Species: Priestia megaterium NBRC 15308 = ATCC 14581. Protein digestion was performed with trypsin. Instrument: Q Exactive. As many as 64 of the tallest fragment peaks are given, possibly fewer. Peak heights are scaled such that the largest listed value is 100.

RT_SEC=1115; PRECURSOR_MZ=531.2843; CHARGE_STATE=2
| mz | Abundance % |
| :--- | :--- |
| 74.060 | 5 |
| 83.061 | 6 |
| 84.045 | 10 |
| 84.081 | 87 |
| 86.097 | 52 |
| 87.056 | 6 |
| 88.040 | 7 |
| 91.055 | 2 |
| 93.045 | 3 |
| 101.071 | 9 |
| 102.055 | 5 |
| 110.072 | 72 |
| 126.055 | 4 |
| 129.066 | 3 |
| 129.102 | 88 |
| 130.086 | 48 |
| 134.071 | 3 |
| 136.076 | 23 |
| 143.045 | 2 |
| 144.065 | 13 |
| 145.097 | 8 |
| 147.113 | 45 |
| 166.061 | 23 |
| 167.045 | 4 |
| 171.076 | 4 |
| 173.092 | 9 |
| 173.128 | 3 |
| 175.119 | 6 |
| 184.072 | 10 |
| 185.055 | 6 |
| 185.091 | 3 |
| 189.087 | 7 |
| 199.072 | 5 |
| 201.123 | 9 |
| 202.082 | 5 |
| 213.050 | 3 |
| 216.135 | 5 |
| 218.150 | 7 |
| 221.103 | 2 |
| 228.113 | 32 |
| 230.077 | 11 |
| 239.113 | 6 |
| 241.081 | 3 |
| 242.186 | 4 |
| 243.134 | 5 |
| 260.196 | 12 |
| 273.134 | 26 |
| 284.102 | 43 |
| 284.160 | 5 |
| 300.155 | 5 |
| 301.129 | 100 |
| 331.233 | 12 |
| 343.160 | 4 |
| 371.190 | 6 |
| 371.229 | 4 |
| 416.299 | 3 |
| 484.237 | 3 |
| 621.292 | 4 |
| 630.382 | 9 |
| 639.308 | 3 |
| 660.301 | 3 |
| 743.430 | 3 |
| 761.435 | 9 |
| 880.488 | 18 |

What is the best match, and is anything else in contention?
YHTTVEALK, probability 0.98

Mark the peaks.
m/z 74.060: imm(T)
m/z 84.045: imm(E-18)
m/z 84.081: imm(K-17)
m/z 86.097: imm(L/I)
m/z 102.055: imm(E)
m/z 110.072: imm(H)
m/z 129.102: y(1)-18
m/z 130.086: y(1)-17
m/z 136.076: imm(Y)
m/z 147.113: y(1)
m/z 173.128: internal-TV-28
m/z 201.123: internal-TV
m/z 221.103: internal-HT-18
m/z 239.113: internal-HT
m/z 242.186: y(2)-18
m/z 260.196: y(2)
m/z 273.134: a(2)
m/z 300.155: internal-VEA
m/z 301.129: b(2)
m/z 331.233: y(3)
m/z 743.430: y(7)-18
m/z 761.435: y(7)
m/z 880.488: y(8)-18